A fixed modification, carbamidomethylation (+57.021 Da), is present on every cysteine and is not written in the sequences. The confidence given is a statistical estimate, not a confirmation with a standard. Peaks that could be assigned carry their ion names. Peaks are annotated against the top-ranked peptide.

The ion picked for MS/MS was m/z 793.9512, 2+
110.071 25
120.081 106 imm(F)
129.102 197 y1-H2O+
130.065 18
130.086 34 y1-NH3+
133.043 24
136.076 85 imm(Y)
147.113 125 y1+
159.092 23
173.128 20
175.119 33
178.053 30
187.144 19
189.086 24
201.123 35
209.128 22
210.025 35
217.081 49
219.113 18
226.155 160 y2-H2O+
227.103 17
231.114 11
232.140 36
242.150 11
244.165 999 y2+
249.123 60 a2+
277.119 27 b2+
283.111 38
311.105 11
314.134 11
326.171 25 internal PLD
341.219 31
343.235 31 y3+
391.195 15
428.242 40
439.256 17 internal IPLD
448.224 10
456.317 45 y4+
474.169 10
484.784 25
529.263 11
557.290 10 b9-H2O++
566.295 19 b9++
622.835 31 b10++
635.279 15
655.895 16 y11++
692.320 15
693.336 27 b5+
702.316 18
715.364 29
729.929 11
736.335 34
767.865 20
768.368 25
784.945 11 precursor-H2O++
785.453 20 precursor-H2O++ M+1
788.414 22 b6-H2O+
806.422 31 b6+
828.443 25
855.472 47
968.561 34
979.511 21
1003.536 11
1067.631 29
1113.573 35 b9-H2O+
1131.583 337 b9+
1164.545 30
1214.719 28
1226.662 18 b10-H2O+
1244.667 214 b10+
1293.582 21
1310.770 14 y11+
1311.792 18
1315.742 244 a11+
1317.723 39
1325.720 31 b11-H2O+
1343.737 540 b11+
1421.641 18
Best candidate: EFPYRIPLDLVPK
How sure: high, 99%
Mods: none
Monoisotopic mass: 1585.8868 Da
Matched intensity: 76%
Backbone bonds with an ion: 7 of 12
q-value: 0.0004
Source protein: Complement C5 (C5, P01031)
Residues: 958-970
Protein's organism: Homo sapiens
Measured neutral mass: 1585.888 Da
Order not shown by the fragments: E1-F2, P3-R5, P7-D9

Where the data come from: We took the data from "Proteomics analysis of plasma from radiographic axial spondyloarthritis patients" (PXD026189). The sample derives from Homo sapiens. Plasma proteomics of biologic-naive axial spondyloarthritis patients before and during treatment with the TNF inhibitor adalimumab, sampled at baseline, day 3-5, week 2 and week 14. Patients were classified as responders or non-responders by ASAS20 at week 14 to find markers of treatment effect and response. The sample: material: depleted plasma; time: baseline; treatment: none (pre-treatment); clinical group: axial spondyloarthritis, non-responder. Peptides were produced with trypsin as the protease. These spectra were measured on Q Exactive HF.